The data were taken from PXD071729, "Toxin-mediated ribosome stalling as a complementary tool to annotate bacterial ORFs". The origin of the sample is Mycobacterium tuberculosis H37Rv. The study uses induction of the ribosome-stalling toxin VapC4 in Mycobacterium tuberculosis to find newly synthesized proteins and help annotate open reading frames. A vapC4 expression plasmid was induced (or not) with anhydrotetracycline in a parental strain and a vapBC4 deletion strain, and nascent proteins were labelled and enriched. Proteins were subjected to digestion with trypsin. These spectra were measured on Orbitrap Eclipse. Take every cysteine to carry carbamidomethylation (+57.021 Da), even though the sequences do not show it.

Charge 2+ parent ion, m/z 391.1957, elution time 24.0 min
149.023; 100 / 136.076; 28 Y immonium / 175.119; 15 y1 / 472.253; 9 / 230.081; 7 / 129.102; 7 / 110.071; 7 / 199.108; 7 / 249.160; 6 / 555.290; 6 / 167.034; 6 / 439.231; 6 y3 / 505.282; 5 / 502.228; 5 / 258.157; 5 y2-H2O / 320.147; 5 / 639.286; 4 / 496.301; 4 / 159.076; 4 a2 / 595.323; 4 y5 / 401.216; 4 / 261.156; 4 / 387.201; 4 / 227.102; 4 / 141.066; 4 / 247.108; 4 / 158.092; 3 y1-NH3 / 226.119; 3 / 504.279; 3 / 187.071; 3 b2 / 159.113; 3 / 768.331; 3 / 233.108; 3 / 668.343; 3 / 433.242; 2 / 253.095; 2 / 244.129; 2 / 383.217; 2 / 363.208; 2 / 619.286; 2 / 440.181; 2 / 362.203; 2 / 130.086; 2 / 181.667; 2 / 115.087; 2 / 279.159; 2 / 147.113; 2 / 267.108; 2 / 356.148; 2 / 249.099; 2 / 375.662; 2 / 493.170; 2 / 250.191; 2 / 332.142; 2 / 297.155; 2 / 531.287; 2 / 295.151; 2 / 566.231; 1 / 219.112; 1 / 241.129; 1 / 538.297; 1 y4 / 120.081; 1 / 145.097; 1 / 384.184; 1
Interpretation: ADGVYTR, probability 0.98
PTMs: none; Formula: C33H52N10O12; Calculated monoisotopic mass: 780.3766 Da; Mass error: +0.3 ppm; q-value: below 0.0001; Organism: Mycobacterium tuberculosis; Neutral mass: 780.377 Da